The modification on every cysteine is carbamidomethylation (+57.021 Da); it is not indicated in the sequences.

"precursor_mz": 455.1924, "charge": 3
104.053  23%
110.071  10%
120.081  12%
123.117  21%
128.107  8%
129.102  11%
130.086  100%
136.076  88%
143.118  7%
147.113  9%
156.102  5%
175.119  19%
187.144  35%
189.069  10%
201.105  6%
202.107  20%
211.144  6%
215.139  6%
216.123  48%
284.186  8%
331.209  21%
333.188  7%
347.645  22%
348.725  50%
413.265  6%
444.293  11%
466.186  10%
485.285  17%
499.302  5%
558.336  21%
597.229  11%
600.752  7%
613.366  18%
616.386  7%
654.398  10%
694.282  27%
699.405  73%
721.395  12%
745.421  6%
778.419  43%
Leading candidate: no reliable match
Precursor neutral mass: 1362.555 Da

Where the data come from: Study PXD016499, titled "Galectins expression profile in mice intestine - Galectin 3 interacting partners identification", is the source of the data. Species: Mus musculus. Sample conditions: strain: C57BL/6; material: jejunum enterocytes. Peptides were produced with trypsin as the protease. Ions fragmented via HCD.